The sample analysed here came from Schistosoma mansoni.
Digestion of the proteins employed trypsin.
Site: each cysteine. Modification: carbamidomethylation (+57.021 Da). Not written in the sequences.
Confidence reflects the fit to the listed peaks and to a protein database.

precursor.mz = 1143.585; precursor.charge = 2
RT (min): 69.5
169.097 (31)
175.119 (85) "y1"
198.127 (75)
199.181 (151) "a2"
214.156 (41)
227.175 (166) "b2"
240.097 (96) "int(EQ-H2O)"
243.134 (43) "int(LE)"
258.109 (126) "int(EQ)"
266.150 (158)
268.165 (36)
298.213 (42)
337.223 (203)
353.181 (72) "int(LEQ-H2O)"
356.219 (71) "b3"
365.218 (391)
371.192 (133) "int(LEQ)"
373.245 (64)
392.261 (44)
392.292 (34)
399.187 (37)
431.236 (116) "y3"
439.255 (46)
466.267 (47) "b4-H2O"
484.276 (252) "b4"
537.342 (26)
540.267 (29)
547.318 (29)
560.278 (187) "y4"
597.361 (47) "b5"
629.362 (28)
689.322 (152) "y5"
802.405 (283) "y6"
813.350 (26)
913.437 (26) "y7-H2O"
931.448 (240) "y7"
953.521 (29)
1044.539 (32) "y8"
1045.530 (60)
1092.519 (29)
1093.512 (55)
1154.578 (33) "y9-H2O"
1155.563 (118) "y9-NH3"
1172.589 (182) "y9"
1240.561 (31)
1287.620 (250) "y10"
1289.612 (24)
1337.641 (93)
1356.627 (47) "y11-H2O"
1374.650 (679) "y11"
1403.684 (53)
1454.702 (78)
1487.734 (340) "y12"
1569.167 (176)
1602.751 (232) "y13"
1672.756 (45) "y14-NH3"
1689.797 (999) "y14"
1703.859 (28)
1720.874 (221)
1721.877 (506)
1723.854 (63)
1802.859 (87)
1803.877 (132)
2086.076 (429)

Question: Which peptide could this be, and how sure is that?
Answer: LLEQISDLSDQLELEEQQR
Match probability: 90%